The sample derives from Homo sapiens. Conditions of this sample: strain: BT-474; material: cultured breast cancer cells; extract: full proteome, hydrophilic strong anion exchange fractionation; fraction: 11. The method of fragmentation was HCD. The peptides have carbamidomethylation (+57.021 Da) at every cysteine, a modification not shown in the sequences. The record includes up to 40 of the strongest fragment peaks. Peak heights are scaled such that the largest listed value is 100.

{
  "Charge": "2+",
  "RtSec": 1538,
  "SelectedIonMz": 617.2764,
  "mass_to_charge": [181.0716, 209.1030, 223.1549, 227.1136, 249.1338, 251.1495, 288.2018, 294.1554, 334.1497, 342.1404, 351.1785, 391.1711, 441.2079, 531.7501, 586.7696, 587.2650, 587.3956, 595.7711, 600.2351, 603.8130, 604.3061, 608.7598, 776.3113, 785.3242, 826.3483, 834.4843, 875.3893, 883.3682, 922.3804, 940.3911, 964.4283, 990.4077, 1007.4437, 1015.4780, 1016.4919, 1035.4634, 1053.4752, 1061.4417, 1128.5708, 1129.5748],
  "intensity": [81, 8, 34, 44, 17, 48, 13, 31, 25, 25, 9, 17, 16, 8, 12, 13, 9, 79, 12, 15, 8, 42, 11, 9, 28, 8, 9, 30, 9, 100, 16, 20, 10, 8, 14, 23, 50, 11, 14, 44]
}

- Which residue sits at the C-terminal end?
  Histidine, H.

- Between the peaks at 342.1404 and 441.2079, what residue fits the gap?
  Measured gap 99.0675 versus residue mass 99.0684: a match to valine (V).

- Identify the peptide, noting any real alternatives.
  [Carbamyl]-HLGGPCQVDAH
Posterior probability: 99%
Competing matches: -

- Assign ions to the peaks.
  940.3911 -> y9 | 181.0716 -> b1 | 1053.4752 -> y10 | 227.1136 -> y2 | 608.7598 -> precursor-NH3++ | 294.1554 -> b2 | 883.3682 -> y8 | 826.3483 -> y7 | 342.1404 -> y3 | 1035.4634 -> y10-H2O | 990.4077 -> b9-NH3 | 441.2079 -> y4 | 1061.4417 -> b10-NH3 | 776.3113 -> b7-NH3 | 351.1785 -> b3 | 875.3893 -> b8-NH3 | 922.3804 -> y9-H2O | 209.1030 -> y2-H2O

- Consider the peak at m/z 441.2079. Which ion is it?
  m/z 441.2079: y4, the last 4 residues (VDAH), charge 1+.

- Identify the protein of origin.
  Progranulin (GRN, P28799), residues 56 to 66.